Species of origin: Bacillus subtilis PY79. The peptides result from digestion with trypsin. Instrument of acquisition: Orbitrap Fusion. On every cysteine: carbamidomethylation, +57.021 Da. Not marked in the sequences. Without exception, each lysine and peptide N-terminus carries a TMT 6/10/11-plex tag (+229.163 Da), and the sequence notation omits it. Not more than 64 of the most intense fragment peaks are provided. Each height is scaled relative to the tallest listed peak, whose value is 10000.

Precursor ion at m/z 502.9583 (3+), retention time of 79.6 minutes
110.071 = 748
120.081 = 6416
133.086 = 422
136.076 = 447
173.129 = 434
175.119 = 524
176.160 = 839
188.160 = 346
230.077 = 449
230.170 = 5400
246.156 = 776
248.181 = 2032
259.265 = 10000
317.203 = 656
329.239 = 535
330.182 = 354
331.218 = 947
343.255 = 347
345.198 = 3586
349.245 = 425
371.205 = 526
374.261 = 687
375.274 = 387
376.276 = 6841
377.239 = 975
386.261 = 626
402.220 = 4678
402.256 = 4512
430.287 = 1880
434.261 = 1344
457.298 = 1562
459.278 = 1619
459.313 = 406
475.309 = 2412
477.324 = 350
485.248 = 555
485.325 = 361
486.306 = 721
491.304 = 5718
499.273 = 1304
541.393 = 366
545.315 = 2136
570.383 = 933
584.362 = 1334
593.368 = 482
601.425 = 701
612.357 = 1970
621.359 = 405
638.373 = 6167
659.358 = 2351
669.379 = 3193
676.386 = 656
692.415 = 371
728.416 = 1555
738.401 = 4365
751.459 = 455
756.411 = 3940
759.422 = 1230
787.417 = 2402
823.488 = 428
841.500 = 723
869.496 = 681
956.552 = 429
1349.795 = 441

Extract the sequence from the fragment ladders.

Neutral mass 1505.853 Da (precursor m/z 502.9583, 3+).

Starting from water plus a proton (19.018), the y series reads from the C-terminus:
y1 376.276: +357.258 = K(+229.16)
y2 491.304: +115.028 = D
y3 638.373: +147.069 = F
y4 751.459: +113.086 = L/I
The last y ion falls 755.40 short of MH+, which corresponds to an unresolved gap

b series, read from the N-terminus, beginning at a proton (1.007):
b1 345.198: +344.191 = D with the terminal +229.16
b2 402.220: +57.022 = G
b3 499.273: +97.053 = P
b4 612.357: +113.084 = L/I
b5 669.379: +57.022 = G
b6 756.411: +87.032 = S
b7 869.496: +113.085 = L/I
Subtracting water and the last b ion from MH+: 619.35 = an unresolved gap

The matched peptide is DGPLGSLFDK, calculated mass 1505.850 Da. The mass differences alone cannot distinguish L from I.

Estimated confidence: 0.99
Annotation:
* 376.276 = y1
* 120.081 = F immonium
* 638.373 = y3
* 491.304 = y2
* 230.170 = whole tag
* 402.220 = b2
* 738.401 = b6-18
* 756.411 = b6
* 345.198 = b1
* 669.379 = b5
* 612.357 = b4
* 728.416 = a6
* 584.362 = a4
* 499.273 = b3
* 246.156 = y2(2+)
* 841.500 = a7
* 869.496 = b7
* 317.203 = a1
* 751.459 = y4